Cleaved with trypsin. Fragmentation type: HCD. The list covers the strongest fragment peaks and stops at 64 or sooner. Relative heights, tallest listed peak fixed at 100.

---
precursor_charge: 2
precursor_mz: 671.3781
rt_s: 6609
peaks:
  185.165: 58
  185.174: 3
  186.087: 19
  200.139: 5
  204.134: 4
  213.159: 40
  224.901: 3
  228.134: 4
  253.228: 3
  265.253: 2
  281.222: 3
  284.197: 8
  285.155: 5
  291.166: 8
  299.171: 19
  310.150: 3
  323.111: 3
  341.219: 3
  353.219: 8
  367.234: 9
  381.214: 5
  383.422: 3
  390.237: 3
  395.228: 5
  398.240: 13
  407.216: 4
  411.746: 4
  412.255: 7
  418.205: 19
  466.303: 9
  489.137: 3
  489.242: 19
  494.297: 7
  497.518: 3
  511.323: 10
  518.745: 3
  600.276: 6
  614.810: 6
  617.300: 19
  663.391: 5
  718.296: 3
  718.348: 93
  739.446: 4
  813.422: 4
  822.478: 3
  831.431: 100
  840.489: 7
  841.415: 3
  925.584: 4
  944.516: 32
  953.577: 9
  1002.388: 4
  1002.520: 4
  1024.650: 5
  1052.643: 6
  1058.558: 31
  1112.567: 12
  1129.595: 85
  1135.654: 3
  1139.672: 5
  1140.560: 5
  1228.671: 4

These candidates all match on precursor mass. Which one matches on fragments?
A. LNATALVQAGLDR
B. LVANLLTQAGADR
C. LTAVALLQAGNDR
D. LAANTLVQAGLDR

Answer B: LVANLLTQAGADR. Matched b and y fragment ions: 3 for A, 13 for B, 1 for C and 1 for D.

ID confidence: 99%
Labelled peaks:
ion	m/z
y8	831.431
y7	718.348
y11	1129.595
a2	185.165
b2	213.159
y9	944.516
y10	1058.558
int(AN)	186.087
int(ANL)	299.171
y6	617.300
y4	418.205
y5	489.242
b4	398.240
y11-NH3	1112.567
b5	511.323
b3	284.197
int(ANLL)	412.255
b5-NH3	494.297
y6-NH3	600.276
int(VAN)	285.155
int(NL-CO)	200.139
b4-NH3	381.214
y12	1228.671
y8-H2O²⁺	407.216
y8-H2O	813.422
int(NL)	228.134
int(NLL)	341.219
Further peaks fit a co-eluting peptide: RLVSSPVTLVSGK (2+), giving y2 204.134, y3 291.166, y4 390.237, b7 739.446, b8 840.489, b9 953.577, b10 1052.643, b11 1139.672